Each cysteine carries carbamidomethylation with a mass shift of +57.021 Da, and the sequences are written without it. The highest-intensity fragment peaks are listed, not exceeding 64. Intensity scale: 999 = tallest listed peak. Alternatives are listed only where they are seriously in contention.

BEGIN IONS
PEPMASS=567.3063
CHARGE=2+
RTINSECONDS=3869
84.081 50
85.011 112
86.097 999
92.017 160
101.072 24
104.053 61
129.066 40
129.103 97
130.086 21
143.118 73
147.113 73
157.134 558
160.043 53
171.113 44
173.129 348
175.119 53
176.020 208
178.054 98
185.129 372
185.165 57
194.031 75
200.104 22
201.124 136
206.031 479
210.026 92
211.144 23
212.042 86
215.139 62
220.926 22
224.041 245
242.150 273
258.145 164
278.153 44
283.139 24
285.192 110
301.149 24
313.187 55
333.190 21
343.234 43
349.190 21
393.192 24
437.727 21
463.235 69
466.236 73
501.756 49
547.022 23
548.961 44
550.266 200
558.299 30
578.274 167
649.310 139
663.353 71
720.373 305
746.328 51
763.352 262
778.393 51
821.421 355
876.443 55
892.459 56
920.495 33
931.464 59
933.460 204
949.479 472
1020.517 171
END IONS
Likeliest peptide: LAGATGLSNAMK (very likely)
Modifications: none | Precursor error: +6.2 ppm | Cleavages seen: 11 of 11 | Source protein: Acyl-CoA dehydrogenase/oxidase N-terminal domain-containing protein (PA2330, Q9I1E8) | Position in protein: 104-115 | Order not shown by the fragments: none
Matched peaks: 84.081: immonium K-NH3, 86.097: immonium L/I, 101.072: internal AG-CO, 104.053: immonium M, 129.066: internal AG, 129.103: y1-H2O, 130.086: y1-NH3, 143.118: internal GL-CO, 147.113: y1, 157.134: a2, 171.113: internal GL, 173.129: internal LS-CO, 185.129: b2, 200.104: internal AGA, 201.124: internal LS, 242.150: b3, 258.145: internal GLS, 278.153: y2, 285.192: a4, 301.149: internal AGAT, 313.187: b4, 349.190: y3, 437.727: y9-H2O^2, 463.235: y4, 466.236: y10-H2O^2, 501.756: y11-H2O^2, 550.266: y5, 558.299: p-H2O^2, 663.353: y6, 720.373: y7, 821.421: y8, 892.459: y9, 931.464: y10-H2O, 949.479: y10, 1020.517: y11

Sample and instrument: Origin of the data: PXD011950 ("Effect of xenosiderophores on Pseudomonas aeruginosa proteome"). Organism: Pseudomonas aeruginosa PAO1. Proteins were digested with trypsin. The mass spectrometer was Q Exactive.